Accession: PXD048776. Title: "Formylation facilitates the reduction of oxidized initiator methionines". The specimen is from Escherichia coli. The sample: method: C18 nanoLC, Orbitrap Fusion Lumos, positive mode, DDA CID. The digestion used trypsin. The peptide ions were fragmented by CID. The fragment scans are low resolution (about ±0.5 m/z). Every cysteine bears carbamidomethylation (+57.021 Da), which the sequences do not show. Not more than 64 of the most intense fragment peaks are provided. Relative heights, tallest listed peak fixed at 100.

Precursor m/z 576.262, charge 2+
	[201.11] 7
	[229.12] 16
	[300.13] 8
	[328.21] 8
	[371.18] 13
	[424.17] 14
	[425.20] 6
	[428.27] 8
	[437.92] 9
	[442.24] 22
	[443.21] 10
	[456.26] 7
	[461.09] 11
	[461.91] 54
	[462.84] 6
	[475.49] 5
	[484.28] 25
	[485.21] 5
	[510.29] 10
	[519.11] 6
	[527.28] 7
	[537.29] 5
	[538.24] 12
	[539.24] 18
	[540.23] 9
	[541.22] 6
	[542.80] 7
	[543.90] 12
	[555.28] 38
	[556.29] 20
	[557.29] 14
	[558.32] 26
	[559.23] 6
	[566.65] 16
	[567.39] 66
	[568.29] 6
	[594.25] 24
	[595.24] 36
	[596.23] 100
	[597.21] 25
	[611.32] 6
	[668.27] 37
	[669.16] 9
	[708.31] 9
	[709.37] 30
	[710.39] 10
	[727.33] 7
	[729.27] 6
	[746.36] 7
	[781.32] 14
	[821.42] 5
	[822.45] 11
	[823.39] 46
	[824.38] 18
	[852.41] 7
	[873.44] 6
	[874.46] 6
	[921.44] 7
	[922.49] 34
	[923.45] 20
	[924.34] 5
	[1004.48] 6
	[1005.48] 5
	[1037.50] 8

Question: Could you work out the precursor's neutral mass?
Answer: Mass (neutral) 1150.509 Da, computed as (m/z − 1.00728) × 2.

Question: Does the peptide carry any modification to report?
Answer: Yes, the following: oxidation on M8.

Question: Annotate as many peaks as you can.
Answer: 611.32: y4; 668.27: y5; 781.32: y6; 852.41: y7; 923.45: y8; 229.12: b2; 300.13: b3; 371.18: b4; 484.28: b5; 594.25: y4-NH3; 201.11: a2; 456.26: a5; 567.39: precursor-H2O 2+; 485.21: b5 isotope; 669.16: y5 isotope; 924.34: y8 isotope

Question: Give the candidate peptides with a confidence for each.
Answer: DIAAIGEM[+15.9949]CR (99%)

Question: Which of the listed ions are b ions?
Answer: b2, b3, b4 and b5.